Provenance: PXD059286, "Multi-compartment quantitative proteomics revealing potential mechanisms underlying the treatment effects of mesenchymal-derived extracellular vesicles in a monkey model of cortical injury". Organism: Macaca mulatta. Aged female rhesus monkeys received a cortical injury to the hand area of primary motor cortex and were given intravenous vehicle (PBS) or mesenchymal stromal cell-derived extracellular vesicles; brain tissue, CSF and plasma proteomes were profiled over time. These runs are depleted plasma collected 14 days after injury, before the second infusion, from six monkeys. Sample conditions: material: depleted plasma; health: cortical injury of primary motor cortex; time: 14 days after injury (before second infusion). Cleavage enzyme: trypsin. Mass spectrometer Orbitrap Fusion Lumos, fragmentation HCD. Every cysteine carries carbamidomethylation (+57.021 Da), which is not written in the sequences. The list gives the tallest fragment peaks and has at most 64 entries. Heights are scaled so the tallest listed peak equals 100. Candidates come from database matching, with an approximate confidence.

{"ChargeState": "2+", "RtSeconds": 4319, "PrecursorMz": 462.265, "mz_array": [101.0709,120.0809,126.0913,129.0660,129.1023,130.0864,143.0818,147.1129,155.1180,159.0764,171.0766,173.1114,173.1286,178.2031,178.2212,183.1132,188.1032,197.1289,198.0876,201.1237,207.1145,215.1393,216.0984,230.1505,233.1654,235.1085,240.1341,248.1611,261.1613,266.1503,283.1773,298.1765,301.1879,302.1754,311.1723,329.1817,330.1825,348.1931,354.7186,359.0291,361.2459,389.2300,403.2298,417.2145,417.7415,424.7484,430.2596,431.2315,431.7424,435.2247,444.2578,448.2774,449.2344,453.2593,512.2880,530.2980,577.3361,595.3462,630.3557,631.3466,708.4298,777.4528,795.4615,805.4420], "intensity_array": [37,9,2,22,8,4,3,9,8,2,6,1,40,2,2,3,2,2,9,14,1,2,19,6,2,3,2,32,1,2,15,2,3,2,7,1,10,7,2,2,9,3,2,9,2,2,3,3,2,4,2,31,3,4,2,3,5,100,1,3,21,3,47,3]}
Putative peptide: GASLFSITK, high
Elemental formula: C42H70N10O13
Share of listed intensity explained: 85%
Cleavages seen: 7 of 8
Neutral mass: 922.515 Da
Fragment annotation: 147.1129 = y1+ +K, 248.1611 = y2+ +T, 361.2459 = y3+ +I, 448.2774 = y4+ +S, 595.3462 = y5+ +F, 298.1765 = y5++, 708.4298 = y6+ +L, 354.7186 = y6++, 795.4615 = y7+ +S, 129.0660 = b2+ +GA, 216.0984 = b3+ +S, 329.1817 = b4+ +L, 129.1023 = y1-H2O+, 130.0864 = y1-NH3+, 230.1505 = y2-H2O+, 577.3361 = y5-H2O+, 777.4528 = y7-H2O+, 389.2300 = y7-H2O++, 424.7484 = y8-H2O++, 198.0876 = b3-H2O+, 311.1723 = b4-H2O+, 101.0709 = a2+, 188.1032 = a3+, 301.1879 = a4+, 453.2593 = p-H2O++, 159.0764 = int AS, 173.1286 = int SL-CO, 183.1132 = int SL-H2O, 197.1289 = int IT-H2O, 201.1237 = int SL, 207.1145 = int FS-CO, 215.1393 = int IT, 233.1654 = int LF-CO, 235.1085 = int FS, 261.1613 = int LF, 330.1825 = int SLF-H2O, 348.1931 = int SLF, 435.2247 = int SLFS, 120.0809 = immonium F